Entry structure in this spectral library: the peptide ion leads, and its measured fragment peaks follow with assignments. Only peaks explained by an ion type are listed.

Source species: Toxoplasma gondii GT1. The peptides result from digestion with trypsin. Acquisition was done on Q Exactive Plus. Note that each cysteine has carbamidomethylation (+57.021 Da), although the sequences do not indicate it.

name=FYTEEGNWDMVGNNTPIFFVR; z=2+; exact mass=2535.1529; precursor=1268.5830
Mass|norm. int.|assignment
175.117|27|y1
231.096|7|int TE
274.186|12|y2
283.144|11|a2
311.138|9|b2
360.141|8|int TEE
394.173|9|b3-H2O
421.256|28|y3
568.320|10|y4
778.455|56|y6
879.501|10|y7
993.547|15|y8
1164.614|100|y10
1263.679|40|y11
1394.714|15|y12
1509.745|34|y13
1510.760|39|y13 isotope
1695.814|28|y14
Assignment confidence: very high, 99%

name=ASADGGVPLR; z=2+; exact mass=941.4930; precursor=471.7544
Mass|norm. int.|assignment
70.066|51|imm P
72.081|97|imm V
86.097|97|imm L/I
88.040|4|imm D
112.087|7|imm R-NH3
131.081|57|a2
141.066|31|b2-H2O
159.076|94|b2
175.119|59|y1
187.071|14|int AD
212.102|43|b3-H2O
274.104|15|int SAD
345.139|4|b4
368.230|17|y3-NH3
385.255|100|y3
484.319|6|y4
541.348|25|y5
598.365|96|y6
713.392|68|y7
784.429|32|y8
Assignment confidence: very high, 99%

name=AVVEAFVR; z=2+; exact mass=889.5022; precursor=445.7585
Mass|norm. int.|assignment
72.081|91|imm V
84.045|3|imm E-H2O
102.055|4|imm E
120.081|6|imm F
143.118|100|a2
158.093|1|y1-NH3
171.113|57|b2
171.149|4|int VV-CO
175.119|18|y1
199.143|2|int VV
201.086|1|int EA
201.123|17|int VE-CO
219.112|1|int AF
219.149|1|int FV-CO
229.118|14|int VE
247.144|1|int FV
257.160|4|y2-NH3
270.182|4|b3
274.186|7|y2
300.154|6|int VEA
348.154|1|int EAF
404.230|2|y3-NH3
421.252|8|y3
492.292|47|y4
603.322|3|y5-H2O
621.334|46|y5
720.403|52|y6
Assignment confidence: very high, 99%

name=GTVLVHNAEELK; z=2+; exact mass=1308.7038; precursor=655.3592
Mass|norm. int.|assignment
102.055|13|imm E
110.071|25|imm H
129.102|52|y1-H2O
130.086|20|y1-NH3
131.081|5|a2
147.113|50|y1
159.076|15|b2
240.134|100|b3-H2O
252.108|5|int HN
258.144|50|b3
260.197|36|y2
343.233|15|a4
371.227|47|b4
389.237|6|y3
420.713|41|y7++
470.244|12|y8++
518.280|10|y4
526.788|15|y9++
576.322|12|y10++
589.317|12|y5
646.347|6|precursor-H2O++
703.358|35|y6
822.404|6|y7-H2O
840.418|88|y7
921.469|13|b9
939.486|48|y8
1050.515|20|b10
1052.573|30|y9
Assignment confidence: very high, 99%

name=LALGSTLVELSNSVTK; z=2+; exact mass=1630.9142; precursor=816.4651
Mass|norm. int.|assignment
129.102|50|y1-H2O
147.112|11|y1
157.133|29|a2
185.128|76|b2
229.117|26|int VE
240.134|6|int LGS-H2O
242.150|9|int ALG
243.133|9|int EL
248.160|30|y2
258.144|6|int LGS
355.239|6|b4
434.264|7|y4
525.297|13|b6-H2O
543.317|7|b6
548.307|9|y5
635.335|49|y6
638.391|6|b7-H2O
748.423|36|y7
877.460|100|y8
976.529|99|y9
1089.608|37|y10
1190.660|42|y11
1277.698|24|y12
1334.721|54|y13
Assignment confidence: very high, 99%